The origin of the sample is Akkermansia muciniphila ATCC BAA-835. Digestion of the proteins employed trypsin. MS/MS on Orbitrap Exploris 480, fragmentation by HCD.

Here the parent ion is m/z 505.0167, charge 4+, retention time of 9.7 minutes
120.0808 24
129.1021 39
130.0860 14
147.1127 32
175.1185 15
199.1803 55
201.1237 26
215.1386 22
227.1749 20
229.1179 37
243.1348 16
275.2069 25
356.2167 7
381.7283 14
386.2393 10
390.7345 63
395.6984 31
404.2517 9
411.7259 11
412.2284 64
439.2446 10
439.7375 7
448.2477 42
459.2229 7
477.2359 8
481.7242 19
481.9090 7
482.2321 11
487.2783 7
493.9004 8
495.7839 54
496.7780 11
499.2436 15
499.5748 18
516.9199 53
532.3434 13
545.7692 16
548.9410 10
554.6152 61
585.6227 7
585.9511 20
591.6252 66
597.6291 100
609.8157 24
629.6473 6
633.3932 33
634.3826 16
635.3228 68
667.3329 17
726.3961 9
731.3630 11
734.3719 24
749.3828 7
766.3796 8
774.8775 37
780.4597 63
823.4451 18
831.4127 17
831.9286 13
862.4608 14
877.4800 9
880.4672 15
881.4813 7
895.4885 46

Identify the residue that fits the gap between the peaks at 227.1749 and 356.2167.
The step is 129.0418; glutamate (E) has residue mass 129.0426 and matches it.

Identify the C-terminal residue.
Arginine [R].

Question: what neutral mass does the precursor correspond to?
Neutral mass = 4 × (m/z − 1.00728) = 2016.038 Da.

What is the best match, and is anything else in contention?
ILELSQDKKGDGNGSSGRR
Chance of being right: 99%

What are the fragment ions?
| m/z | ion |
|---|---|
| 175.1185 | y1 +R |
| 130.0860 | y3+++ +GR |
| 395.6984 | y8++ |
| 481.7242 | y10++ +GD |
| 545.7692 | y11++ +K |
| 609.8157 | y12++ +K |
| 667.3329 | y13++ +D |
| 731.3630 | y14++ +Q |
| 774.8775 | y15++ +S |
| 516.9199 | y15+++ |
| 831.4127 | y16++ +L |
| 554.6152 | y16+++ |
| 597.6291 | y17+++ +E |
| 635.3228 | y18+++ +L |
| 227.1749 | b2 +IL |
| 356.2167 | b3 +E |
| 199.1803 | a2 |
Likely co-fragmented peptide: LDFTKEKK, charge 2, m/z 504.79; its peaks: y1 147.1127, b2 229.1179, y2 275.2069, y3 404.2517, b4 477.2359, y4 532.3434, y5 633.3932, b6 734.3719, y6 780.4597, b7 862.4608, y7 895.4885